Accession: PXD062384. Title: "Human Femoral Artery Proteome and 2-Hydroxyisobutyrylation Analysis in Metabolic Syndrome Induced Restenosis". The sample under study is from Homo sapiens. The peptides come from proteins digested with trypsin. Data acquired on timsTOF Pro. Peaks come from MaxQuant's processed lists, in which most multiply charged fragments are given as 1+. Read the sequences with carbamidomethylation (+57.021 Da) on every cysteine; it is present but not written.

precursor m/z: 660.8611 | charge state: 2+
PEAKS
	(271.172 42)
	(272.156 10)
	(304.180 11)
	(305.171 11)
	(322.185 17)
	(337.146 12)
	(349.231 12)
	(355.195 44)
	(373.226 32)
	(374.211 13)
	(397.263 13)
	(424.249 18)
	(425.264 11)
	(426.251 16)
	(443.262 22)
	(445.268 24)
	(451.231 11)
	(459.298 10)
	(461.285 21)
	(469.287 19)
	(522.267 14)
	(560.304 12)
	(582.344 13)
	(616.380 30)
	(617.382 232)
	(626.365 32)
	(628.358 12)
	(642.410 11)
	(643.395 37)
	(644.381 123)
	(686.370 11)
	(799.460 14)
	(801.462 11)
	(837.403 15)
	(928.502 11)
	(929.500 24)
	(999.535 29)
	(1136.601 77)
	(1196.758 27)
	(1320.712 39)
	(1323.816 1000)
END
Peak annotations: 686.370 -> y(5), 799.460 -> y(6) +L, 928.502 -> y(7) +E, 1136.601 -> y(9) +HA, 322.185 -> b(3) +ALH, 522.267 -> b(5) +AE, 999.535 -> b(9), 304.180 -> b(3)-H2O, 1320.712 -> prec
Candidates, best first:
#1 ALHAELVQHFR (0.90)
Elemental formula: C60H93N19O15
Theoretical neutral mass: 1319.7099 Da
Error: -1.7 ppm
Explained intensity: 10%
Cleavages seen: 6 of 10
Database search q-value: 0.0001
Source protein: Ankyrin repeat domain-containing protein SOWAHC (SOWAHC, Q53LP3)
Protein's organism: Homo sapiens
Measured neutral mass: 1319.708 Da